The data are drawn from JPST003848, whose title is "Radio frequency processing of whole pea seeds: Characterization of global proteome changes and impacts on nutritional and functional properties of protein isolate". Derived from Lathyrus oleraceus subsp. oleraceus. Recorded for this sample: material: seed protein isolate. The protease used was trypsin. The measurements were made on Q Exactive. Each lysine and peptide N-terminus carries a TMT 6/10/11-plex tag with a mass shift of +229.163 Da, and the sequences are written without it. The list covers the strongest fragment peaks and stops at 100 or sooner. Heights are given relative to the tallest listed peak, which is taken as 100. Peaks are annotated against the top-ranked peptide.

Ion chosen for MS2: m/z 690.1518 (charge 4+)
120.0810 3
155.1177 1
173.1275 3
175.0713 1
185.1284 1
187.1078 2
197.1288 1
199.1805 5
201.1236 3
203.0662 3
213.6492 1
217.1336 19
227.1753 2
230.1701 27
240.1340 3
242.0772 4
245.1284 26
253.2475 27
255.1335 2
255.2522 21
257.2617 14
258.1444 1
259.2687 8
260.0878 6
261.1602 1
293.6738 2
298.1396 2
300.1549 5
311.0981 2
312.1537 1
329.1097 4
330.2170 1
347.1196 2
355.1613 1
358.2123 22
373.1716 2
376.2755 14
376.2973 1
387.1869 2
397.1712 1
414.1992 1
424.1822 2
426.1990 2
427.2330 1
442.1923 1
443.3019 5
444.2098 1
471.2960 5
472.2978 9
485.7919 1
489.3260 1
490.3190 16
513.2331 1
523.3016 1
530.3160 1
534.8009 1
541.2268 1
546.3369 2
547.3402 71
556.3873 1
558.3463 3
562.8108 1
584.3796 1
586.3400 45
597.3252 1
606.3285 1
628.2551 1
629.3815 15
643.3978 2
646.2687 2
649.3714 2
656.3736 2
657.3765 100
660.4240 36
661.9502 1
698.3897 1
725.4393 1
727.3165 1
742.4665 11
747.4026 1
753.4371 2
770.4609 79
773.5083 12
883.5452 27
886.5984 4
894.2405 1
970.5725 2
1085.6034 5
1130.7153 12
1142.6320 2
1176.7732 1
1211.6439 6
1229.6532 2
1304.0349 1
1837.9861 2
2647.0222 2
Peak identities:
376.2755 → y1 +K
490.3190 → y2 +N
547.3402 → y3 +G
660.4240 → y4 +L
773.5083 → y5 +I
886.5984 → y6 +L
1130.7153 → y8 +PF
472.2978 → b2 +EL
586.3400 → b3 +N
657.3765 → b4 +A
770.4609 → b5 +L
883.5452 → b6 +L
970.5725 → b7 +S
1085.6034 → b8 +D
1142.6320 → b9 +G
1229.6532 → b10 +S
530.3160 → y3-NH3
643.3978 → y4-NH3
753.4371 → b5-NH3
1211.6439 → b10-H2O
558.3463 → a3
629.3815 → a4
742.4665 → a5
173.1275 → internal LS-CO
175.0713 → internal SD-CO
185.1284 → internal AL
197.1288 → internal VP
199.1805 → internal LL-CO
201.1236 → internal LS
203.0662 → internal SD
217.1336 → internal PF-CO
227.1753 → internal LL
240.1340 → internal GSL-H2O
242.0772 → internal SDG-H2O
245.1284 → internal PF
258.1444 → internal GSL
260.0878 → internal SDG
261.1602 → internal FL
300.1549 → internal LAD
312.1537 → internal DVP
347.1196 → internal SDGS
358.2123 → internal PFL
373.1716 → internal LSDG
387.1869 → internal SLAD
471.2960 → internal PFLI
584.3796 → internal PFLIL
120.0810 → imm F
230.1701 → tag ion
Putative peptide: ELNALLSDGSLADVPFLILGNK
Confidence in the match: 0.99
Modified residues: only the fixed ones | Precursor mass error: +1.9 ppm | Explained intensity: 82% | Cleavages seen: 16 of 21 | Protein: small monomeric GTPase (KIW84_040889, A0A9D4X8R2) | Protein positions: 133-154 | Observed mass: 2756.578 Da